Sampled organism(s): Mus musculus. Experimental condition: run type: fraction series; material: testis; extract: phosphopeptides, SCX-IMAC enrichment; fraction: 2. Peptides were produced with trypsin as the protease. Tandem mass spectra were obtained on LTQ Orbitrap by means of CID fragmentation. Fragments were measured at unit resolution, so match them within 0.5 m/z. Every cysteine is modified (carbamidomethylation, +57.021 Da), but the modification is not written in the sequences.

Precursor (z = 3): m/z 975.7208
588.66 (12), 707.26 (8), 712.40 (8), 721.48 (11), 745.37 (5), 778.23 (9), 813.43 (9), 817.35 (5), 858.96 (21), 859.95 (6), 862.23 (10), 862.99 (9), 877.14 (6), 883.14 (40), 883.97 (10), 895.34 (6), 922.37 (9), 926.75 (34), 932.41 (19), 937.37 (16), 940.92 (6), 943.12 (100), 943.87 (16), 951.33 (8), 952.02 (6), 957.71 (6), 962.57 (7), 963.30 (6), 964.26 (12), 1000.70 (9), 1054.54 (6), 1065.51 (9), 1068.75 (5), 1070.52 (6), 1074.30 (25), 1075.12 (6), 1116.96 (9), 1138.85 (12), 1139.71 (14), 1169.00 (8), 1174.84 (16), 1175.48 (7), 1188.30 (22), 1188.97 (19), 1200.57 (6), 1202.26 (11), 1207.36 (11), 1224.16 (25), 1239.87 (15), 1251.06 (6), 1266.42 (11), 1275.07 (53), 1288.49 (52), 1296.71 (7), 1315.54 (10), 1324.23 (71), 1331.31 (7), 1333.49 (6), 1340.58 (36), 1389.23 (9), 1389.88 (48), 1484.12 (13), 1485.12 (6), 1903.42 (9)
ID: SCLLDREPVEELS[Phospho]DS[Phospho]AGEEVAEAME (0.90); or S[Phospho]CLLDREPVEELSDS[Phospho]AGEEVAEAME (0.10)
Modifications: phosphorylation on S13 and phosphorylation on S15
Chemical formula: C112H183N29O54P2S2
Mass error: +0.8 ppm
Bonds covered: 13 of 24
Protein: Ribonuclease P/MRP protein subunit POP5 (Pop5, Q9DB28)
Protein positions: 145-169
Protein's organism: Mus musculus
Measured neutral mass: 2924.141 Da
Order taken from the database: S1-D5, E7-V9, E10-L12, S13-D14, S15-A16, G17-E18
Marked peaks, taking the likeliest candidate:
* 712.40 = b12-H2O++
* 721.48 = b12++
* 745.37 = b6
* 778.23 = y7
* 813.43 = b14-H3PO4++
* 862.23 = b14++
* 932.41 = b16-H3PO4++
* 943.12 = prec-H3PO4+++
* 964.26 = y9
* 1065.51 = b18-H2O++
* 1070.52 = b9
* 1074.30 = b18++
* 1138.85 = b19++
* 1139.71 = b20-H3PO4++
* 1169.00 = y20++
* 1175.48 = b21-H3PO4++
* 1188.30 = b20++
* 1202.26 = y11
* 1224.16 = b21++
* 1239.87 = b22-H3PO4++
* 1275.07 = b23-H3PO4++
* 1288.49 = b22++
* 1324.23 = b23++
* 1340.58 = b24-H3PO4++
* 1389.88 = b24++